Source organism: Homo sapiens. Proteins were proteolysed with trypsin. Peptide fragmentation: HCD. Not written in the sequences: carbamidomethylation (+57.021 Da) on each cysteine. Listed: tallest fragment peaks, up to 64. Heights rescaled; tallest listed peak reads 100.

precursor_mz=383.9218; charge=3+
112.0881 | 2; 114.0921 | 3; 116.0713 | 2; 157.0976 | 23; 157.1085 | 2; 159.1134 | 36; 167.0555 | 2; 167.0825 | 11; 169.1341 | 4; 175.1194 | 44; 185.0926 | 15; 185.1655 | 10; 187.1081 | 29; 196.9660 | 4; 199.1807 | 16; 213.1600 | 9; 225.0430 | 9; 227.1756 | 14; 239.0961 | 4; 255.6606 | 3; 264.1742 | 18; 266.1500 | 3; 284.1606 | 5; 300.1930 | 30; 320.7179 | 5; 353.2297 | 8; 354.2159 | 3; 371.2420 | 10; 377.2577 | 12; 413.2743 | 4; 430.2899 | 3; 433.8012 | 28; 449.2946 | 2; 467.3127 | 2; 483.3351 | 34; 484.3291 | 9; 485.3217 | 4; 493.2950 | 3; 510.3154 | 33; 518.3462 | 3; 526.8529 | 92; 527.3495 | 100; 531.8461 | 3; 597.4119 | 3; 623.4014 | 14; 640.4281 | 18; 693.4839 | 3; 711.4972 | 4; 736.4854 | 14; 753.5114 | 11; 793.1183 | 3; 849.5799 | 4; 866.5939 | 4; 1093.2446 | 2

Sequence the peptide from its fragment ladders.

The precursor ion (m/z 383.9218, charge 3+) has a neutral mass of 1148.744 Da.

The y ions, taken from the C-terminus, build up from water plus a proton (19.018):
y1 175.1194: +156.1016 = R
y3 430.2899: +255.1705 = a gap (could be R + V, in either order)
y4 527.3495: +97.0596 = P
y5 640.4281: +113.0786 = L/I
y6 753.5114: +113.0833 = L/I
y7 866.5939: +113.0825 = L/I
Last y ion to whole peptide (MH+): 283.16 = a gap (residues unknown)

The b-ion series, read from the N-terminus, with a start of 1.007 (one proton):
b2 185.0926: +184.0853 = a gap (could be P + S, in either order)
b3 284.1606: +99.0680 = V

Putting the steps together: {184.0853}VLLLP{255.1705}R. This is not a full sequence. Each L may be isoleucine.

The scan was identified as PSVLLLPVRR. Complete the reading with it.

184.0853 = PS (calculated 184.085)
255.1705 = VR (calculated 255.170)
Whole peptide: calculated 1148.739 Da, measured 1148.744.

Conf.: 99%
Assigned peaks: 175.1194 = y1, 430.2899 = y3, 527.3495 = y4, 264.1742 = y4²⁺, 640.4281 = y5, 320.7179 = y5²⁺, 753.5114 = y6, 377.2577 = y6²⁺, 866.5939 = y7, 433.8012 = y7²⁺, 483.3351 = y8²⁺, 526.8529 = y9²⁺, 185.0926 = b2, 284.1606 = b3, 157.1085 = y1-H2O, 510.3154 = y4-NH3, 255.6606 = y4-NH3²⁺, 736.4854 = y6-NH3, 849.5799 = y7-NH3, 167.0825 = b2-H2O, 266.1500 = b3-H2O, 157.0976 = a2, 159.1134 = internal SV-CO, 185.1655 = internal VL-CO, 187.1081 = internal SV, 199.1807 = internal LL-CO, 213.1600 = internal VL, 227.1756 = internal LL, 300.1930 = internal SVL, 353.2297 = internal PVR, 413.2743 = internal SVLL, 112.0881 = immonium R-NH3